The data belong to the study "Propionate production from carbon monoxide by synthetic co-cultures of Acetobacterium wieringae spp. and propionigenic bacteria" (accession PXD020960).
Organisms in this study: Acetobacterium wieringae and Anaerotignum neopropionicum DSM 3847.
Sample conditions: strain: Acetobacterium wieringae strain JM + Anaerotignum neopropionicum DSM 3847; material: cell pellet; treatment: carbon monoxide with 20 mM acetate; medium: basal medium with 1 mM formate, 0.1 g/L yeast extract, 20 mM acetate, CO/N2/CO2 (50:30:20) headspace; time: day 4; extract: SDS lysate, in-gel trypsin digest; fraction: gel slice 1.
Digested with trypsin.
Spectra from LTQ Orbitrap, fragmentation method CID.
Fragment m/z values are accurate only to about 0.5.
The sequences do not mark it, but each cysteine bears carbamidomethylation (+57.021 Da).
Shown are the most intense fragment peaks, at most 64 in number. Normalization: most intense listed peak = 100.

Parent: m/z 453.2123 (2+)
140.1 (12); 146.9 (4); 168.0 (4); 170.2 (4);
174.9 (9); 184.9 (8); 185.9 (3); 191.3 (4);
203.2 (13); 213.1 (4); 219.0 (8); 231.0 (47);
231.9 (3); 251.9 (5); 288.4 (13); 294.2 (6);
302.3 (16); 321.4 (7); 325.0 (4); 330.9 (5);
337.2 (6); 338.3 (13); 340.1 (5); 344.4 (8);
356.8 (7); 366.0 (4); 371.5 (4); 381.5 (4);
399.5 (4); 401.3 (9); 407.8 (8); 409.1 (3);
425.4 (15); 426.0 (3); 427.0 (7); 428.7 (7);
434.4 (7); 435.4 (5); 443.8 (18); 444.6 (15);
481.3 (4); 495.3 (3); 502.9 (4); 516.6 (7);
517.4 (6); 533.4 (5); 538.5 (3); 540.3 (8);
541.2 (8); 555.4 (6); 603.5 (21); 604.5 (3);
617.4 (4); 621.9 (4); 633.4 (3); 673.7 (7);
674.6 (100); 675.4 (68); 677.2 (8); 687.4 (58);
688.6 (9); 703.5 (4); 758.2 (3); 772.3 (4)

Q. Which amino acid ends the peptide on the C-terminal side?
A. Arginine, R.

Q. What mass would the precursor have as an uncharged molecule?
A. With 1.00728 as the proton mass, (m/z − 1.00728) × 2 = 904.410 Da.

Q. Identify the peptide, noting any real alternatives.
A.
- FAFDSYR (99%)

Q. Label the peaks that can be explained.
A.
687.4 y5+
425.4 y3+
338.3 y2+ or a3+
688.6 y5+ M+1
344.4 y5++
540.3 y4+
219.0 b2+
481.3 b4+
191.3 a2+